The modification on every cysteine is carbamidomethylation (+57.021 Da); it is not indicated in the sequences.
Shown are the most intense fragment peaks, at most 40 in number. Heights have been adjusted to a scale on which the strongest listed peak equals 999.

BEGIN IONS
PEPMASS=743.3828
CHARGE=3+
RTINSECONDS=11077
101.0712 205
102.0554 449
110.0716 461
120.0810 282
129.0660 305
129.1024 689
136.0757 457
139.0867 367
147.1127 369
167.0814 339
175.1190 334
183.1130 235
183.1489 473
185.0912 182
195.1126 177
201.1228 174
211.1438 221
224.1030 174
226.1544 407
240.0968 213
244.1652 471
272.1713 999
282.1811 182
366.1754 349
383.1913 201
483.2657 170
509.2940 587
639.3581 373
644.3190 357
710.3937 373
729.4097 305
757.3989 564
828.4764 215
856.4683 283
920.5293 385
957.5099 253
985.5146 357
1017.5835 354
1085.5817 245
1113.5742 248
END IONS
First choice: MRDAGLLVEQPPLAGVAAS[Phospho]PR
Estimated probability: 0.99
Modified residues: phosphorylation on S19 | Formula: C93H159N28O31PS | Theoretical neutral mass: 2227.1184 Da | Matched intensity: 51% | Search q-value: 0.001 | Protein match: Nuclear factor of activated T-cells, cytoplasmic 2 (NFATC2, Q13469) | Protein positions: 130-150 | Taxon: Homo sapiens | Residues the ladder does not order: M1-L6, P11-S19
Fragment annotation:
mz,ion
175.1190,y1 +R
272.1713,y2 +P
644.3190,b6
757.3989,b7 +L
856.4683,b8 +V
985.5146,b9 +E
1113.5742,b10 +Q
483.2657,y5-98
639.3581,y7-98
710.3937,y8-98
920.5293,y10-98
1017.5835,y11-98
509.2940,y11-98(2+)
729.4097,a7
828.4764,a8
1085.5817,a10
282.1811,internal PLA
101.0712,imm. Q
102.0554,imm. E

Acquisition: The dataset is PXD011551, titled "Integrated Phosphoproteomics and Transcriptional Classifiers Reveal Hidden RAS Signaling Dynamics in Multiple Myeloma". Organism(s): Homo sapiens. Sample conditions: health: multiple myeloma; strain: MM.1S; extract: phosphopeptide enrichment (Fe3+-IMAC). The protease used was trypsin. Recorded with HCD fragmentation (instrument: Q Exactive Plus).